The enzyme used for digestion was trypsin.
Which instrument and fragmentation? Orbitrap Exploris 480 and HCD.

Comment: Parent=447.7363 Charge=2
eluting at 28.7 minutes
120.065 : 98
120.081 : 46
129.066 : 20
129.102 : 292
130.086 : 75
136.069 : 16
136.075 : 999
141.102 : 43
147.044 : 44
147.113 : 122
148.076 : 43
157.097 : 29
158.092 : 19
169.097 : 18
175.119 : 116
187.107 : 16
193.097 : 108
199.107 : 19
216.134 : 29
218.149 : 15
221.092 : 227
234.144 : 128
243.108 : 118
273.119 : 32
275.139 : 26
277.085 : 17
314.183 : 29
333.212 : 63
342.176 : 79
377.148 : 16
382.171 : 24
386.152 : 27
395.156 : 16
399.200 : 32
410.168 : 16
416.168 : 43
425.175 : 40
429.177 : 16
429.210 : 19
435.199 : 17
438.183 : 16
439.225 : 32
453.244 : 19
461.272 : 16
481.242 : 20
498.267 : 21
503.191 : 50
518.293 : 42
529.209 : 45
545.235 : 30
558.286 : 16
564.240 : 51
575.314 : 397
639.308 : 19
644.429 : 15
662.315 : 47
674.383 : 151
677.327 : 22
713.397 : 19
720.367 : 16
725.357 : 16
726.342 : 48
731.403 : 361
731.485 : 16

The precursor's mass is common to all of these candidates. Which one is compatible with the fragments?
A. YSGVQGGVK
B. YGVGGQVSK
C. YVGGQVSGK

B.

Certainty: high, 99%
Fragment ions: 129.102 -> y1-H2O; 130.086 -> y1-NH3; 136.075 -> imm(Y); 147.113 -> y1; 157.097 -> internal GV; 169.097 -> internal VS-H2O; 187.107 -> internal VS; 193.097 -> a2; 216.134 -> y2-H2O; 221.092 -> b2; 234.144 -> y2; 243.108 -> internal GGQ; 333.212 -> y3; 342.176 -> internal VGGQ; 439.225 -> p-NH3 2+; 461.272 -> y4; 518.293 -> y5; 545.235 -> b6-NH3; 558.286 -> y6-NH3; 575.314 -> y6; 674.383 -> y7; 713.397 -> y8-H2O; 731.403 -> y8